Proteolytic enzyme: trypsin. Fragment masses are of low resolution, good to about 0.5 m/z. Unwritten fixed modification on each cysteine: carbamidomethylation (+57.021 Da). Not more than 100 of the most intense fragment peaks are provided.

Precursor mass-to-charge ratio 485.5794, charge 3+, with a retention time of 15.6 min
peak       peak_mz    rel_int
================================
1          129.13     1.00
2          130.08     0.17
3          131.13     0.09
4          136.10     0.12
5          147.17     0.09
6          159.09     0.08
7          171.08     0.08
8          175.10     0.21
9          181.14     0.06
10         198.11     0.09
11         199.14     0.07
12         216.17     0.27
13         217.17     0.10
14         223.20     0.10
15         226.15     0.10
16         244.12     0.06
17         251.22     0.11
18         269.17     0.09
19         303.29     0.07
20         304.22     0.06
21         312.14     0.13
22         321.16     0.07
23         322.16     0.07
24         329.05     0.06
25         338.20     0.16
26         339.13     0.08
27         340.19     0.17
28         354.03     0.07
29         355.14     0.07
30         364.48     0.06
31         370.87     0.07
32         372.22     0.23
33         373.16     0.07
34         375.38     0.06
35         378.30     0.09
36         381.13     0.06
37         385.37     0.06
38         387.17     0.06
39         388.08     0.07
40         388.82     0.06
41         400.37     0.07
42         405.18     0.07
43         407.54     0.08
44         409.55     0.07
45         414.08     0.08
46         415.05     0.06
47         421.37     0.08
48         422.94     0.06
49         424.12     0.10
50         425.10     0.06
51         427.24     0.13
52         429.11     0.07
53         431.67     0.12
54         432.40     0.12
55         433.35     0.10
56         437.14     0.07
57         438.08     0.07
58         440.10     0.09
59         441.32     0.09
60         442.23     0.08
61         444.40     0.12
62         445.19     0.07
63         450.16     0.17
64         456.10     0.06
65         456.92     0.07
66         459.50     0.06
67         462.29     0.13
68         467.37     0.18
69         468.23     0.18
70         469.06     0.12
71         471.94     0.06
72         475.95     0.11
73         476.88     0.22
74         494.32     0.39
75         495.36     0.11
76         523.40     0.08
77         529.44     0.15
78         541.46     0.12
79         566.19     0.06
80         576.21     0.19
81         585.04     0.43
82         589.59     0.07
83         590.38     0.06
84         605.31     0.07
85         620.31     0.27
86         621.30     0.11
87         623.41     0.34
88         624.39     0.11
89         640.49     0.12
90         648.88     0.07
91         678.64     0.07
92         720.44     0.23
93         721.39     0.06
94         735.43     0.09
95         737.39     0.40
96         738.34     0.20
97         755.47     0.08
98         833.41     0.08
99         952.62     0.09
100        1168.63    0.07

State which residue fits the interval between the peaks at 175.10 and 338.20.
That is a gap of 163.10, so it matches tyrosine (Y) (residue mass 163.06).

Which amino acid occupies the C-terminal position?
Residue: arginine (R).

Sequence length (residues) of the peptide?
Length: 13 residues.

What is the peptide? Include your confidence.
ASKSESKNEGVYR (almost certain)

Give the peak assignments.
[(136.10, "imm Y"), (159.09, "b2"), (175.10, "y1"), (269.17, "b3-H2O"), (338.20, "y2"), (476.88, "y8 2+"), (494.32, "y4"), (495.36, "y4 isotope"), (541.46, "y9 2+"), (585.04, "y10 2+"), (605.31, "y5-H2O"), (623.41, "y5"), (624.39, "y5 isotope"), (648.88, "y11 2+"), (737.39, "y6"), (738.34, "y6 isotope"), (952.62, "y8"), (1168.63, "y10")]

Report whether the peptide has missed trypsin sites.
2, after K3 and K7.

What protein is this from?
Tudor domain-containing protein 3 (Tdrd3, Q91W18), residues 272 to 284.